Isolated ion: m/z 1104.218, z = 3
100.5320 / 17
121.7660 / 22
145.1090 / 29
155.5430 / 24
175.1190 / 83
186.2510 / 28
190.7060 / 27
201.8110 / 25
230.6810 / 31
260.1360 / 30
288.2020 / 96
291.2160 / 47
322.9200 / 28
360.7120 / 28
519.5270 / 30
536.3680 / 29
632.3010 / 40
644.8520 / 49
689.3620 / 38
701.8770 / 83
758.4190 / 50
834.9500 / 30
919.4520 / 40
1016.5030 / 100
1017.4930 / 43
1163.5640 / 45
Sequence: [+144.1021]-DLLNK[+144.1021]VDSDNLC[+57.0215]TEEIFPTEGAGTDLR (prob. 90%)
Modifications: an iTRAQ 4-plex tag on the N-terminus, an iTRAQ 4-plex tag on K5 and carbamidomethylation on C12; Monoisotopic mass: 3309.6278 Da; Bonds covered: 10 of 26; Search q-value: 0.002; From protein: NADH-ubiquinone oxidoreductase 75 kDa subunit, mitochondrial (Ndufs1, Q91VD9); Precursor neutral mass: 3309.632 Da; Residues the ladder does not order: L2-D9, C12-I16, T19-E20, G21-D25
Interpreted peaks: y1+ = 175.1190, y2+ = 288.2020, y7+ = 689.3620, y9+ = 919.4520, y10+ = 1016.5030, y11+ = 1163.5640, b1+ = 260.1360, b9++ = 644.8520, b10++ = 701.8770, b11++ = 758.4190, tag ion = 145.1090

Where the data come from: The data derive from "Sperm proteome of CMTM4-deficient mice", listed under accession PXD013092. This one is from Mus musculus. The sample: material: sperm; itraq mix: Cmtm4 knockout and wild type. Proteins were cut into peptides with trypsin. MS used: Q Exactive.